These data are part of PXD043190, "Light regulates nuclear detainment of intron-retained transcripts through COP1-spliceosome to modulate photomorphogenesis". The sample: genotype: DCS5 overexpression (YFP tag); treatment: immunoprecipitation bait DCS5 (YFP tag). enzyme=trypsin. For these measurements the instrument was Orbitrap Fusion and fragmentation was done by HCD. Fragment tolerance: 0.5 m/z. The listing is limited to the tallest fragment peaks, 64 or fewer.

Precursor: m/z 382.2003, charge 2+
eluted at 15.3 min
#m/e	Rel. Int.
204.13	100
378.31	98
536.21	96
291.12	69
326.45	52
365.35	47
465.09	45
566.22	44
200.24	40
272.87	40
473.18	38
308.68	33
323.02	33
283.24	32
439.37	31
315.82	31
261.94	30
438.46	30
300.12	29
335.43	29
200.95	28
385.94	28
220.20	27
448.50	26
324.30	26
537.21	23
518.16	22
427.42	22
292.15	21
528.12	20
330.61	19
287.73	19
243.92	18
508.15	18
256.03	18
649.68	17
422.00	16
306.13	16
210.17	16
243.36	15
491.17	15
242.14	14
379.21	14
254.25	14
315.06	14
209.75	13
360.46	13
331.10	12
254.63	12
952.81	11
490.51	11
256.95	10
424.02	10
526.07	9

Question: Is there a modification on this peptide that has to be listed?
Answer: Negative.

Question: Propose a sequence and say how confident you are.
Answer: NIASSSGK, 99%

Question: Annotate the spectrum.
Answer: {"204.13": "y(2)+", "378.31": "y(4)+", "536.21": "y(6)+", "291.12": "y(3)+", "465.09": "y(5)+", "473.18": "b(5)+", "537.21": "y(6)+ isotope", "518.16": "y(6)-H2O+", "210.17": "b(2)-H2O+", "379.21": "y(4)+ isotope"}